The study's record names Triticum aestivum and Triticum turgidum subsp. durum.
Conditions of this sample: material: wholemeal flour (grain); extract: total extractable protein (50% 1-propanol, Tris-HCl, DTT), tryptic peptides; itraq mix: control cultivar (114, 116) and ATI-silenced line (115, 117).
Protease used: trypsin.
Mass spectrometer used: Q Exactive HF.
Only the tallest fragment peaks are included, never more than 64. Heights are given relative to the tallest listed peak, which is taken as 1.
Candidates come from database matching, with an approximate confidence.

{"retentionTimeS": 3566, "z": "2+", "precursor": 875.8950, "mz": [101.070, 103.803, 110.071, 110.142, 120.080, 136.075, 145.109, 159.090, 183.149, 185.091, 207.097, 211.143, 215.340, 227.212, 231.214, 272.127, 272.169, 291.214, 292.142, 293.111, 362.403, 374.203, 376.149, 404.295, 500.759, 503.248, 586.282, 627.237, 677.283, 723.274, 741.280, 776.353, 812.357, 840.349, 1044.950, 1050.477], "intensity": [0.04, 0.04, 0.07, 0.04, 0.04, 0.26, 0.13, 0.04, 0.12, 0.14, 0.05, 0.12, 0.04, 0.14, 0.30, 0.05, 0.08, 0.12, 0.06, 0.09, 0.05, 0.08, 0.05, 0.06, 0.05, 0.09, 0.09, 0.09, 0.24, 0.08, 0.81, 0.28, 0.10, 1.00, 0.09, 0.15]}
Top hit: (itraq4)-M(ox)C(mmts)SVNVPLYETTTS (80%)
Fragment ions:
mz,ion
136.075,Y immonium
145.109,whole tag
183.149,internal-PL-CO
207.097,y2
211.143,internal-PL
292.142,b1
293.111,internal-YE
374.203,internal-PLY
503.248,internal-PLYE
627.237,b4
677.283,b5-CH4SO
723.274,b5-H2O
741.280,b5
776.353,b6-CH4SO
812.357,a6
840.349,b6
1050.477,b8